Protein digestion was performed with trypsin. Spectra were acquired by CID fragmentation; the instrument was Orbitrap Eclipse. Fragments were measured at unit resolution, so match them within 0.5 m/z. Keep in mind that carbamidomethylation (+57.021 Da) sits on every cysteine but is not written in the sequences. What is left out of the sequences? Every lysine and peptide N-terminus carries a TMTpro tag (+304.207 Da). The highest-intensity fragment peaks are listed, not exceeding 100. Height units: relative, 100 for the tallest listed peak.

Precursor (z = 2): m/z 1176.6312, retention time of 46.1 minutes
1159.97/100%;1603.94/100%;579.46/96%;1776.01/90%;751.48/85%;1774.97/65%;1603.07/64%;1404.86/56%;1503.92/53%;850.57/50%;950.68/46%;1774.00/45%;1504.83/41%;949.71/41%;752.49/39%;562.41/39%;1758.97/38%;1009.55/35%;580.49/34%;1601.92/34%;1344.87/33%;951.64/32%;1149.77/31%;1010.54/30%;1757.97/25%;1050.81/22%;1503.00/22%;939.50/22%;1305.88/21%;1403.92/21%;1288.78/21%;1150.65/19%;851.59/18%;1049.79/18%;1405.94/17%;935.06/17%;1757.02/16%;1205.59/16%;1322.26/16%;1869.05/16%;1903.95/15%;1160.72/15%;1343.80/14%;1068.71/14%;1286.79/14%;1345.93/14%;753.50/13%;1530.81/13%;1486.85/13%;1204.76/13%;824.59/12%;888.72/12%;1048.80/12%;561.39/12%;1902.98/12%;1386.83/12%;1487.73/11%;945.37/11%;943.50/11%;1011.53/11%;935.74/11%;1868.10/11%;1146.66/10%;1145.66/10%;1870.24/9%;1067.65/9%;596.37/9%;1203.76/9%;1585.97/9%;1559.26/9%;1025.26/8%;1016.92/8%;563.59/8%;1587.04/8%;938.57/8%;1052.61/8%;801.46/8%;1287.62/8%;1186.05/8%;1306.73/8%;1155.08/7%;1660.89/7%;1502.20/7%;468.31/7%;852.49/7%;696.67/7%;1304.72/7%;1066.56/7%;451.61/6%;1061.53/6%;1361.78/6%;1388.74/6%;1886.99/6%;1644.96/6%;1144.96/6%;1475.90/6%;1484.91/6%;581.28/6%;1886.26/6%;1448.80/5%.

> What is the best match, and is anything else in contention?
1) YQGGNNAGHTVVVGDQK | very high, 99%

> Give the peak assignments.
468.31 b1, 561.39 y2-H2O, 562.41 y2-NH3, 563.59 y2-NH3 13C, 579.46 y2, 580.49 y2 13C, 596.37 b2, 751.48 y4, 752.49 y4 13C, 801.46 b13²⁺, 824.59 b5, 850.57 y5, 851.59 y5 13C, 938.57 b6, 949.71 y6, 1009.55 b7, 1048.80 y7, 1066.56 b8, 1149.77 y8, 1150.65 y8 13C, 1203.76 b9, 1286.79 y9, 1304.72 b10, 1343.80 y10, 1386.83 b11-NH3, 1403.92 b11, 1484.91 b12-H2O, 1601.92 b13, 1757.02 y15, 1774.00 b15

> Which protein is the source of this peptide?
Adenylosuccinate synthetase (purA, A0A5P2BEA7), residues 33 to 49.

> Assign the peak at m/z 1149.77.
m/z 1149.77 is identified as y8, representing the last 8 residues (TVVVGDQK), charge 1+.

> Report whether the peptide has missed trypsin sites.
Count: 0.

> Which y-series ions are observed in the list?
y2, y4, y5, y6, y7, y8, y9, y10 and y15.